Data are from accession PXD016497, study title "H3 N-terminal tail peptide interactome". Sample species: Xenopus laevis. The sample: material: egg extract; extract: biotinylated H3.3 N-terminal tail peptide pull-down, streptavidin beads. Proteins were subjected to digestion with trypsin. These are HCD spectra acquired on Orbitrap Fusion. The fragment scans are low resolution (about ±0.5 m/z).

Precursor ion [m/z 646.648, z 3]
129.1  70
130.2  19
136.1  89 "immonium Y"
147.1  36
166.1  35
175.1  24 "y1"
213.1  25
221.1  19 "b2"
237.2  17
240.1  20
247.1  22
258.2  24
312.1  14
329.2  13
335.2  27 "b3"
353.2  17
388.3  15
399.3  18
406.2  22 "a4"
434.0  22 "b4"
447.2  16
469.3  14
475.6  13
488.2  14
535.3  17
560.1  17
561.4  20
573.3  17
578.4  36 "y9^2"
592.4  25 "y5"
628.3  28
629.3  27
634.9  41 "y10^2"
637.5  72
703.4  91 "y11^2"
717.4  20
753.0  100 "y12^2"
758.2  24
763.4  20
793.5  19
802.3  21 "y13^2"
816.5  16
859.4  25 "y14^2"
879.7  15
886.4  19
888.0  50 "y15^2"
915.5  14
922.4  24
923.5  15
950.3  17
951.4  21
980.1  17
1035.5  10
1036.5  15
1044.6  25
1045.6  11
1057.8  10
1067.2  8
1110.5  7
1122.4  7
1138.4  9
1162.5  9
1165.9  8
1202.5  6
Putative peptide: YGNVVHLYERDCSVQR, almost certain
Molecular formula: C83H128N26O26S; Theoretical neutral mass: 1936.9214 Da; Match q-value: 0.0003; Protein's organism: Xenopus laevis; Observed mass: 1936.922 Da